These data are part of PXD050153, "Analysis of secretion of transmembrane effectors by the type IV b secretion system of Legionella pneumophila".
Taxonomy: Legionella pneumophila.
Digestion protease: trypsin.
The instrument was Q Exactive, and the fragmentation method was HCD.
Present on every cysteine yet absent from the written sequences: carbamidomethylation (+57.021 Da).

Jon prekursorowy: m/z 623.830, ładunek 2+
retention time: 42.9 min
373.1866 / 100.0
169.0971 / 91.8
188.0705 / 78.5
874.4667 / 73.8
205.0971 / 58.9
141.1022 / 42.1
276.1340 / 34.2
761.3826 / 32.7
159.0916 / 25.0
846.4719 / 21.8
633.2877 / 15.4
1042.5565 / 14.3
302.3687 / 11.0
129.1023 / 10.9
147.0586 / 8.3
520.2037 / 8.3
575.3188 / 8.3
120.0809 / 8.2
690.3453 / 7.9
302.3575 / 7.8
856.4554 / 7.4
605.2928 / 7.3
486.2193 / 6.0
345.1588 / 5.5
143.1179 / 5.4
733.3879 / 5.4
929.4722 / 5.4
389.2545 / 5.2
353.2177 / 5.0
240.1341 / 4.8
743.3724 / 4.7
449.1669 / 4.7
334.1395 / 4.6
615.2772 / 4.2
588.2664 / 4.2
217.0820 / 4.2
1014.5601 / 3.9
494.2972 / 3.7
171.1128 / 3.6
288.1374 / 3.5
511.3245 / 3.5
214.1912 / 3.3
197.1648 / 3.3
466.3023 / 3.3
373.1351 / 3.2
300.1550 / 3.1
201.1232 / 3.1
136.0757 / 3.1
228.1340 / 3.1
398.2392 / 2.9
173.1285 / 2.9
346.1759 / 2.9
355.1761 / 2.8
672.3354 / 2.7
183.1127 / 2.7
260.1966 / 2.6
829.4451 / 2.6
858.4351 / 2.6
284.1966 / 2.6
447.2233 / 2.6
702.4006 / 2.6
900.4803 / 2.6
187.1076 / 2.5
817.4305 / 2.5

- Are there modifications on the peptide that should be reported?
  No.

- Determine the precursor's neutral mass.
  1245.645 Da; that is (m/z − 1.00728) times 2.

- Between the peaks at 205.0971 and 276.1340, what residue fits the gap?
  The gap amounts to 71.0369; the matching residue is alanine (A) at residue mass 71.0371.

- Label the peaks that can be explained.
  [(205.10, "y1 +W"), (276.13, "y2 +A"), (373.19, "y3 +P"), (672.34, "y6 +DAI"), (389.25, "b3 +KLF"), (575.32, "b5 +GE"), (690.35, "b6 +D"), (761.38, "b7 +A"), (874.47, "b8 +I"), (1042.56, "b10 +PA"), (355.18, "y3-H2O"), (743.37, "b7-H2O"), (856.46, "b8-H2O"), (214.19, "a2"), (733.39, "a7"), (846.47, "a8"), (1014.56, "a10"), (141.10, "int PA-CO"), (169.10, "int PA"), (300.16, "int DAI"), (334.14, "int FGE"), (353.22, "int AIPA"), (373.14, "int GEDA"), (447.22, "int LFGE"), (449.17, "int FGED"), (120.08, "imm(F)"), (159.09, "imm(W)")]

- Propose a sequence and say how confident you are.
  KLFGEDAIPAW
Estimated probability: 99%

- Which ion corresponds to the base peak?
  m/z 373.1866 is labelled y3, which refers to the last 3 residues (PAW), charge 1+.

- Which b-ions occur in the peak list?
  b3, b5, b6, b7, b8 and b10.